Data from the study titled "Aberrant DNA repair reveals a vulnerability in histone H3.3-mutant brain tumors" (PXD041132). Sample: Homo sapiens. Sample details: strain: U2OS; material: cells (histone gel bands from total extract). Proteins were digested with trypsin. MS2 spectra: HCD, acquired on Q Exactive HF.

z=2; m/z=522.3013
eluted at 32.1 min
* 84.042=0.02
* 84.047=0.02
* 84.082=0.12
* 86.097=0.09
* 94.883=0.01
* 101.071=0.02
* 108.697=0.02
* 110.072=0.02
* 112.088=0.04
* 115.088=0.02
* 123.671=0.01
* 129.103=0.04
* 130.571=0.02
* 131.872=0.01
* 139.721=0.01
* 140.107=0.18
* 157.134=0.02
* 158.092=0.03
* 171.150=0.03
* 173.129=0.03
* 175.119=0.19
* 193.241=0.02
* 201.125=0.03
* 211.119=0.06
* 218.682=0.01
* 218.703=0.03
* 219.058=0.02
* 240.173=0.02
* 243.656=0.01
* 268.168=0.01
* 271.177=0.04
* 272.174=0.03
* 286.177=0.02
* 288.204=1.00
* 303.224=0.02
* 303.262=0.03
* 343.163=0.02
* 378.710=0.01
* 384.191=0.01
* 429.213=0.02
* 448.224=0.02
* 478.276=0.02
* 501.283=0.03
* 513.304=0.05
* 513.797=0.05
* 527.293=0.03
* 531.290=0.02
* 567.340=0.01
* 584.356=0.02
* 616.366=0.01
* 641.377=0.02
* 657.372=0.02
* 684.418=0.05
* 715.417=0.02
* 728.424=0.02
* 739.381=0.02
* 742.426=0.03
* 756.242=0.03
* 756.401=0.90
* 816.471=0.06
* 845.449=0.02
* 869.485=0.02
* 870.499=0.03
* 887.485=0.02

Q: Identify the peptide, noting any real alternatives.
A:
* ARTK[+56.0262]AGDLR: 0.90

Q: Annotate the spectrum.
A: [(175.119, "y1"), (288.204, "y2"), (531.290, "y5"), (715.417, "y6"), (816.471, "y7"), (584.356, "b5"), (641.377, "b6"), (756.401, "b7"), (378.710, "b7^2"), (869.485, "b8"), (158.092, "y1-NH3"), (271.177, "y2-NH3"), (478.276, "y8-NH3^2"), (211.119, "b2-NH3"), (739.381, "b7-NH3"), (513.304, "precursor-H2O^2"), (513.797, "precursor-NH3^2"), (268.168, "int TK[+56.0262]-H2O"), (286.177, "int TK[+56.0262]"), (86.097, "imm. L/I"), (112.088, "imm. R-NH3")]

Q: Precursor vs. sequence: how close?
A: Calculation gives m/z 522.3014, hence an error of -0.3 ppm.

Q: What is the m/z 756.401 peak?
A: It is b7 at m/z 756.401: the first 7 residues (ARTKAGD), charge 1+.

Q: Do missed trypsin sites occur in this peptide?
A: Uncut after R2; total 1.